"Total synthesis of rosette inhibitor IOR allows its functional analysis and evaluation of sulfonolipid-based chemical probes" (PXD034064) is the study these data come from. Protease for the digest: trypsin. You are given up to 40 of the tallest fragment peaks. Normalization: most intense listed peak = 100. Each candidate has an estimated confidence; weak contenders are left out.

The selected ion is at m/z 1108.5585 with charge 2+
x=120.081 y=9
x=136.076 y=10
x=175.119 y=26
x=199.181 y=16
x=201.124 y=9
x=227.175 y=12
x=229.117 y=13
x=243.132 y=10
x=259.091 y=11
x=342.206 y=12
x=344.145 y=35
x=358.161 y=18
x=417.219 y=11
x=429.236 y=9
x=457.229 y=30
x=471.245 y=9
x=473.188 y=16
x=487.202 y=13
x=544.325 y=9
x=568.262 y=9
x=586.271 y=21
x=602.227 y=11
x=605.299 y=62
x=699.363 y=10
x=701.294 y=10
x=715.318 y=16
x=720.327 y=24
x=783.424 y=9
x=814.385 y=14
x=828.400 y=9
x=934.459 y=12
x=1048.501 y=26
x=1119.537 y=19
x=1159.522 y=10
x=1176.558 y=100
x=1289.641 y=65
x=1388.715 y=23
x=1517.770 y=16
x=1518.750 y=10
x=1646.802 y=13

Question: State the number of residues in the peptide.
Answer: It contains 21 residues.

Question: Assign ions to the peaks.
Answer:
1176.558  y12
1289.641  y13
605.299  y6
344.145  internal LDD
457.229  b4
1048.501  y10
175.119  y1
720.327  y7
1388.715  y14
1119.537  y11
358.161  internal DLE
1517.770  y15
473.188  internal DDLE
199.181  a2
487.202  internal DLEE
229.117  internal LD
1646.802  y16
227.175  b2
934.459  y9
342.206  b3
417.219  y4
259.091  internal EE
699.363  b6
243.132  internal LE
1159.522  y12-NH3
429.236  a4
828.400  b7
471.245  internal LEEV
201.124  internal LD-CO

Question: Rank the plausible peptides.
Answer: {"ILDDLEEVLGANTIDSTGNAR": "99%"}

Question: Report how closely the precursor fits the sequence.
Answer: Error in ppm: +2.5 (calculated m/z 1108.5557).

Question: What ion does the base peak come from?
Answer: Assignment for m/z 1176.558: y12, i.e. the last 12 residues (GANTIDSTGNAR), charge 1+.